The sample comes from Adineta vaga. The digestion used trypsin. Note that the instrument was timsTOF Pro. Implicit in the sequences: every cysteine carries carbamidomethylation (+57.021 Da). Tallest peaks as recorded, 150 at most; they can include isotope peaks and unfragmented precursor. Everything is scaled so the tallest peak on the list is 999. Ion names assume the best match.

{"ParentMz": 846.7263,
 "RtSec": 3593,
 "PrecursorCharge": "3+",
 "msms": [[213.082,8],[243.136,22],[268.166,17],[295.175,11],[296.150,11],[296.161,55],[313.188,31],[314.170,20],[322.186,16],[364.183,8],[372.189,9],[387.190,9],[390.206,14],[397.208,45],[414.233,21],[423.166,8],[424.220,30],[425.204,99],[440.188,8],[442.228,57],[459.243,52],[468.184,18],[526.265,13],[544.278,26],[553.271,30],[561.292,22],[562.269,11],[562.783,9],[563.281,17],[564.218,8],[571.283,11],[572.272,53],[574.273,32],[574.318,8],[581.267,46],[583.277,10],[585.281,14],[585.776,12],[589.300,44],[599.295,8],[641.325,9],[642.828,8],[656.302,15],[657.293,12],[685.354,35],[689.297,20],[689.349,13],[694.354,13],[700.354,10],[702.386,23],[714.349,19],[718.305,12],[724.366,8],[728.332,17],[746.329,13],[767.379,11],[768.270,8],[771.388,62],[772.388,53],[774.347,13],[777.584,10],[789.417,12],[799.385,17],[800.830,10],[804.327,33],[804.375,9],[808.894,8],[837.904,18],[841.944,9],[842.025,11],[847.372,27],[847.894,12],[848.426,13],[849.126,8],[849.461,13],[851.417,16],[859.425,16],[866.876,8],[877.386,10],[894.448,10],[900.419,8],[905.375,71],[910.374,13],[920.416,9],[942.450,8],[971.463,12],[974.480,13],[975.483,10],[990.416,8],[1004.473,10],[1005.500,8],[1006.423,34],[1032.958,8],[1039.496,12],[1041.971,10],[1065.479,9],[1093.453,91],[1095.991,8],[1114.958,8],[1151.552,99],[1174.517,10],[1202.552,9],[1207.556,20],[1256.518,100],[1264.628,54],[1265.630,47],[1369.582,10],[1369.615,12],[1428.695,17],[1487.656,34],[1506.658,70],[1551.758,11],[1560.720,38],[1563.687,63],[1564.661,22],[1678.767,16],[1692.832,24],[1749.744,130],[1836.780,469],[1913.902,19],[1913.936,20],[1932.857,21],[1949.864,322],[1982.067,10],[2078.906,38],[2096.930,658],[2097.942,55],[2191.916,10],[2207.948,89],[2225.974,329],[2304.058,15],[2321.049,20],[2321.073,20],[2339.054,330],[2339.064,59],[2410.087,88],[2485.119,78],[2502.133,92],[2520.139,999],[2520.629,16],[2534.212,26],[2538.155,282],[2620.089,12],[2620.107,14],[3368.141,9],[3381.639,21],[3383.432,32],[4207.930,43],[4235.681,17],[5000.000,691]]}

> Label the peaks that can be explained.
243.136  internal LE
295.175  b3-H2O
296.161  b3-NH3
313.188  b3
314.170  internal ALE
322.186  y2
387.190  internal LSGE
414.233  a4
424.220  b4-H2O
425.204  b4-NH3
442.228  b4
459.243  y3
571.283  b5-H2O
572.272  b5-NH3
574.273  y4
585.281  b11^2
589.300  b5
685.354  b6-NH3
689.297  y5
702.386  b6
714.349  b13-H2O^2
789.417  b7
804.327  y6
905.375  y7
910.374  y16-NH3^2
1006.423  y8
1093.453  y9
1151.552  b11-H2O
1256.518  y10
1264.628  b12-H2O
1265.630  b12-H2O M+1
1506.658  y12
1563.687  y13
1749.744  y15
1836.780  y16
1949.864  y17
2078.906  y18-H2O
2096.930  y18
2097.942  y18 M+1
2207.948  y19-H2O
2225.974  y19
2321.049  y20-H2O
2339.054  y20
2410.087  y21
2538.155  parent

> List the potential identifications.
1) QALEFLSGEGHIYSTTDDDHFR, probability 99%

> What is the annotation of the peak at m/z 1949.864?
Peak at m/z 1949.864, assigned y17: the last 17 residues (LSGEGHIYSTTDDDHFR), charge 1+.